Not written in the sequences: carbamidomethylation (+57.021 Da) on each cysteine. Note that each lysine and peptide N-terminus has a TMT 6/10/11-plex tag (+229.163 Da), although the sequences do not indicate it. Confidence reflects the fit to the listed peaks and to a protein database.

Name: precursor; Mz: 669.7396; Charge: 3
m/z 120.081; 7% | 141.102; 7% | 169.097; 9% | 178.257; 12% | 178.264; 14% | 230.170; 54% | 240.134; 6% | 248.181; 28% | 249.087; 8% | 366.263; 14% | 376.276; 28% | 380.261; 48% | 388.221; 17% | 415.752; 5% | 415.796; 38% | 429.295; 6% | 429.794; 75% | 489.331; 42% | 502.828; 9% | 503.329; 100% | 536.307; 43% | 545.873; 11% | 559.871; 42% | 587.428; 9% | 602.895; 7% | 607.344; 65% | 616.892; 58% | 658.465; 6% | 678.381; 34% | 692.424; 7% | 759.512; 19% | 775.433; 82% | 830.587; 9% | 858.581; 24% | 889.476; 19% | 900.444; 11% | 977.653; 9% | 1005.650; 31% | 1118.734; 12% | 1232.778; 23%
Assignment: KATVFLNPAACK
ID confidence: confident, 99%
PTMs: only the fixed ones | Molecular formula: C83[13C]12H158N19[15N]3O22S | Calculated monoisotopic mass: 2006.1955 Da | Mass error: +0.7 ppm | Bond coverage: 11 of 11 | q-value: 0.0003 | Source protein: Acylglycerol kinase, mitochondrial (Agk, G3HGK7) | Protein positions: 62-73 | Precursor neutral mass: 2006.197 Da | Order not fixed by the main ion series: none
Marked peaks:
m/z 120.081; 7% F immonium | 141.102; 7% PA-CO internal | 169.097; 9% PA internal | 178.257; 12% none | 178.264; 14% none | 230.170; 54% cleaved tag | 240.134; 6% PAA internal | 248.181; 28% none | 249.087; 8% none | 366.263; 14% none | 376.276; 28% y1+ | 380.261; 48% b3++ | 388.221; 17% y5++ | 415.752; 5% none | 415.796; 38% none | 429.295; 6% none | 429.794; 75% b4++ | 489.331; 42% none | 502.828; 9% none | 503.329; 100% b5++ | 536.307; 43% y2+ | 545.873; 11% none | 559.871; 42% b6++ | 587.428; 9% b1+ | 602.895; 7% none | 607.344; 65% y3+ | 616.892; 58% b7++ | 658.465; 6% b2+ | 678.381; 34% y4+ | 692.424; 7% b9-NH3++ | 759.512; 19% b3+ | 775.433; 82% y5+ | 830.587; 9% a4+ | 858.581; 24% b4+ | 889.476; 19% y6+ | 900.444; 11% none | 977.653; 9% a5+ | 1005.650; 31% b5+ | 1118.734; 12% b6+ | 1232.778; 23% b7+

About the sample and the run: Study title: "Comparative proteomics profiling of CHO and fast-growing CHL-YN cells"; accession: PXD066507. Organism of origin: Cricetulus griseus. Digestion enzyme: trypsin. Instrument: Orbitrap Fusion Lumos, HCD.